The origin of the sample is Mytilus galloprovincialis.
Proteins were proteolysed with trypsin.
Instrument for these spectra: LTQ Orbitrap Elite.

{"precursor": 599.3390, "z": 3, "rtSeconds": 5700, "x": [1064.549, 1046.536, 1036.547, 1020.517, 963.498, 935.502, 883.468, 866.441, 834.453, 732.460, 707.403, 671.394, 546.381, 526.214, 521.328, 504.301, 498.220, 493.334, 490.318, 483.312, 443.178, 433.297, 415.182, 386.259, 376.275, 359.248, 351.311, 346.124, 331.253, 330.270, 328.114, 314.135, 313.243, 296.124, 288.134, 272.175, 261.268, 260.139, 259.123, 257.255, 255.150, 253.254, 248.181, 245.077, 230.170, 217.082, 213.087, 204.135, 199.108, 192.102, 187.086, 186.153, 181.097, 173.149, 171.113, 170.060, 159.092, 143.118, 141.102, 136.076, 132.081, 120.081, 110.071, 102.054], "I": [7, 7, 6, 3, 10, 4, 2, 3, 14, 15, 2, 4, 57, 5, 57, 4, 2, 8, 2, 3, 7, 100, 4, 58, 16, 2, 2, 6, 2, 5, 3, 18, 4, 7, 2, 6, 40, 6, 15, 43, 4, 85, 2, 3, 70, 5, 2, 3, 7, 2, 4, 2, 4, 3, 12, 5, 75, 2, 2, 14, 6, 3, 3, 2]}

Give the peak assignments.
102.054 [imm E] | 136.076 [imm Y] | 143.118 [internal-IG-CO] | 159.092 [imm W] | 171.113 [internal-IG] | 181.097 [internal-PT-H2O] | 199.108 [internal-PT] | 217.082 [internal-TD] | 230.170 [cleaved tag] | 245.077 [internal-DE] | 260.139 [internal-TW-CO] | 288.134 [internal-TW] | 296.124 [internal-PTD-H2O] | 314.135 [internal-PTD] | 328.114 [internal-TDE-H2O] | 346.124 [internal-TDE] | 359.248 [y1-NH3] | 376.275 [y1] | 433.297 [y2] | 443.178 [internal-PTDE] | 493.334 [a2] | 504.301 [b2-NH3] | 521.328 [b2] | 546.381 [y3] | 671.394 [internal-K[TMT6plex]PTD] | 732.460 [y4] | 834.453 [b5] | 935.502 [a6] | 963.498 [b6] | 1036.547 [a7] | 1046.536 [b7-H2O] | 1064.549 [b7]

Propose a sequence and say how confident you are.
YK[TMT6plex]PTDETWIGK[TMT6plex] - confident